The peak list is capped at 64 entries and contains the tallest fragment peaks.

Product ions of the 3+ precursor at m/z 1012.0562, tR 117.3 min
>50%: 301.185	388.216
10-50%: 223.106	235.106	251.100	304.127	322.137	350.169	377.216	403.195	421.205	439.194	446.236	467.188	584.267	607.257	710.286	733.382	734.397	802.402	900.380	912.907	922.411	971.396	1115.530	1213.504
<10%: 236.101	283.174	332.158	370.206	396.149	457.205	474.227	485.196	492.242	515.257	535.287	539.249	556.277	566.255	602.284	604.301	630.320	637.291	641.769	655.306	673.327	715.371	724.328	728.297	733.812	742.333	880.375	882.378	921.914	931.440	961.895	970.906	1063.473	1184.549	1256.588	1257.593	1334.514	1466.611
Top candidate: AYSYVASS(+79.97)SPPLS(+79.97)PSS(+79.97)PSES(+79.97)PTFSPGK - weak; else AYSYVASSS(+79.97)PPLS(+79.97)PS(+79.97)SPSES(+79.97)PTFSPGK - very weak
Localization is not certain.
Observed mass: 3033.147 Da
Fragment matches for the leading candidate:
ion	m/z
int(YS-CO)	223.106
b(2)+	235.106
int(YS)	251.100
y(3)-H2O+	283.174
y(3)+	301.185
b(3)-H2O+	304.127
b(3)+	322.137
int(FSP)	332.158
int(SYV)	350.169
y(4)-H2O+	370.206
y(4)+	388.216
int(SYVA)	421.205
a(4)+	457.205
b(4)-H2O+	467.188
b(4)+	485.196
y(5)+	535.287
b(5)-H2O+	566.255
b(5)+	584.267
y(11)++	607.257
b(6)-H2O+	637.291
y(12)-H3PO4++	641.769
b(6)+	655.306
y(7)-H2O+	715.371
b(7)-H2O+	724.328
y(7)+	733.382
y(14)-H3PO4++	733.812
b(7)+	742.333
y(8)-H3PO4+	802.402
y(8)+	900.380
y(9)-H3PO4+	931.440
y(18)-H3PO4++	970.906
y(11)-H3PO4+	1115.530
y(11)+	1213.504
y(14)-H3PO4+	1466.611

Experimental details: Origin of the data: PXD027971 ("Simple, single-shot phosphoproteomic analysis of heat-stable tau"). Species listed for the study: Macaca mulatta and Rattus norvegicus. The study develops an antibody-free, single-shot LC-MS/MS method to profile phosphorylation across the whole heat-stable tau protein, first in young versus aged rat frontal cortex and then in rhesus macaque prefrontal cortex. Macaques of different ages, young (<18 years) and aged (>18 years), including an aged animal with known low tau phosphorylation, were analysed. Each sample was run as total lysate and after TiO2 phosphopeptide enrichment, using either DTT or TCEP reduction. Sample conditions: material: dorsolateral prefrontal cortex; time: 25.3 years of age; age group: aged; extract: heat-stable fraction, TiO2 phosphopeptide enrichment. Protease for the digest: trypsin. Spectra from Q Exactive.